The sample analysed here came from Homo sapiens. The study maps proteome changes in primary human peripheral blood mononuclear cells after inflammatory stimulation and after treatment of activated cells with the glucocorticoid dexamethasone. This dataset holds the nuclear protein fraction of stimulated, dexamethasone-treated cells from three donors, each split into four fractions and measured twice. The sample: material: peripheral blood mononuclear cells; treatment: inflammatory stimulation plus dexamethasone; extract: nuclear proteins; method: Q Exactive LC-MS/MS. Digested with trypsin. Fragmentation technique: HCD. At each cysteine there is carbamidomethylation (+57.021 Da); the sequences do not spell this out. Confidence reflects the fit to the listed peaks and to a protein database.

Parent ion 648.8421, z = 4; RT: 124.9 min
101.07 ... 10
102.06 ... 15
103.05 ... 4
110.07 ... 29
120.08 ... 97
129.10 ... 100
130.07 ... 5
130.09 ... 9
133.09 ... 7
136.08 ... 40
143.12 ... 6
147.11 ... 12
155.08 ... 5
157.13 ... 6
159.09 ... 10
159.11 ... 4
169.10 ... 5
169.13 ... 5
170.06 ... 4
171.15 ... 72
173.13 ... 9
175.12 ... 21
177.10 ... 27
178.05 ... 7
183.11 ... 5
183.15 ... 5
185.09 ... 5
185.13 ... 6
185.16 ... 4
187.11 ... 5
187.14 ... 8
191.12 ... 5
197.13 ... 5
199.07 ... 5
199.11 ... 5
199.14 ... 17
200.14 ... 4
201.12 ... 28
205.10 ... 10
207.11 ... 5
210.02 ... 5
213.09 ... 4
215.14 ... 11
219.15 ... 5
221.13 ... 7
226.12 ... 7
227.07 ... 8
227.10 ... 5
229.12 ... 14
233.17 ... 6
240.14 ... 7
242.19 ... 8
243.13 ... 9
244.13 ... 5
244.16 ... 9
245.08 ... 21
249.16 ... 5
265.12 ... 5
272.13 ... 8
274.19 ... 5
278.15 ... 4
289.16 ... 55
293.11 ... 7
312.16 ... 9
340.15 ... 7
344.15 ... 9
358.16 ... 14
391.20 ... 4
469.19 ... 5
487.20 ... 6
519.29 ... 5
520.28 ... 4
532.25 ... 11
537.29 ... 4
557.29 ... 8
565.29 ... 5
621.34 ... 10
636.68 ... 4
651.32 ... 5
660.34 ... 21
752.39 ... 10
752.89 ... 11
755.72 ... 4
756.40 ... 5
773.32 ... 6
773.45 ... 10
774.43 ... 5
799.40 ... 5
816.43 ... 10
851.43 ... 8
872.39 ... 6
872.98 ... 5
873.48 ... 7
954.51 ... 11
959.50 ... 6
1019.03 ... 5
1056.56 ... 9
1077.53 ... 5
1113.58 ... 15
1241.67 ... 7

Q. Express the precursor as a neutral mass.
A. Multiplying (m/z − 1.00728) by 4 gives a neutral mass of 2591.339 Da.

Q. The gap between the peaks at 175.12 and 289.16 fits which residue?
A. For a gap of 114.04, the match is asparagine (N), with residue mass 114.04.

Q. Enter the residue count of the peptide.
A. Residues: 21.

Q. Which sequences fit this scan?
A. VVEDIEYLKFDKGPWLKQDNR (confidence 0.99)

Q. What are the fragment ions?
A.
120.08 F immonium
171.15 a2
289.16 y2
136.08 Y immonium
201.12 internal VE-CO
175.12 y1
660.34 y5
245.08 internal ED
199.14 b2
1113.58 y9
102.06 E immonium
229.12 internal VE
358.16 internal EDI
752.89 y12++ isotope
954.51 y15++
215.14 internal IE-CO
532.25 y4
816.43 y13++
752.39 y12++
159.09 W immonium
621.34 y10++
101.07 Q immonium
1056.56 y8
243.13 internal IE
344.15 internal VED
272.13 y2-NH3
242.19 internal LK
557.29 y9++
227.07 internal ED-H2O
340.15 internal EDI-H2O
873.48 y14++ isotope
1241.67 y10
293.11 internal EY
487.20 internal EDIE
959.50 y7
244.13 internal DK
265.12 internal EY-CO
756.40 y6-NH3
519.29 internal KFDK
155.08 internal GP
872.98 y14++
1019.03 y16++
391.20 internal KFD
636.68 y15+++
755.72 y18+++

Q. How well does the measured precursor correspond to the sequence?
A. The expected m/z is 648.8419, making the error +0.3 ppm.